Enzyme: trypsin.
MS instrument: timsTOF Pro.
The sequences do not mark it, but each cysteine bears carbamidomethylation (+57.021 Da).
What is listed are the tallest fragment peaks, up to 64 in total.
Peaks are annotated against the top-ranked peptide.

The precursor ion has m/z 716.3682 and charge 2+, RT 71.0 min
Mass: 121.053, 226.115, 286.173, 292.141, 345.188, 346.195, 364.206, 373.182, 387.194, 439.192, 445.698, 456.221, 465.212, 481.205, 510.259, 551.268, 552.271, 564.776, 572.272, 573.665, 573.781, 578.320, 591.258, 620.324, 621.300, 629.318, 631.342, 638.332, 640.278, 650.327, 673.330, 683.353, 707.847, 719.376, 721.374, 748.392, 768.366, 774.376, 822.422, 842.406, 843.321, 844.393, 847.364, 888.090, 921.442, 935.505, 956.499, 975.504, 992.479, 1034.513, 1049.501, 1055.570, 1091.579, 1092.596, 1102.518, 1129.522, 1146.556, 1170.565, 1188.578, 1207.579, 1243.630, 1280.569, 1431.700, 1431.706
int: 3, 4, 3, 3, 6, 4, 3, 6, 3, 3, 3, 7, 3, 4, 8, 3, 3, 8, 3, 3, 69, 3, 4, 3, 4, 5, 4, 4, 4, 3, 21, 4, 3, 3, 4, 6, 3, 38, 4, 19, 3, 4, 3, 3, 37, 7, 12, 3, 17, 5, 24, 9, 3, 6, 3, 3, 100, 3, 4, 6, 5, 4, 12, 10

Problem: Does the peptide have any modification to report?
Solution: No modification to report.

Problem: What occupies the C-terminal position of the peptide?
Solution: R, arginine.

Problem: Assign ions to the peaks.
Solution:
y(5)	673.33
y(6) +T	774.38
y(7) +F	921.44
y(8) +A	992.48
y(9) +G	1049.50
y(10) +P	1146.56
y(10)^2	573.78
b(3) +TAI	286.17
y(3)-H2O	345.19
y(10)-NH3	1129.52
y(10)-H2O^2	564.78
precursor-NH3^2	707.85

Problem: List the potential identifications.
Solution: TAIPGAFTYFSTR
Confidence: confident, 99%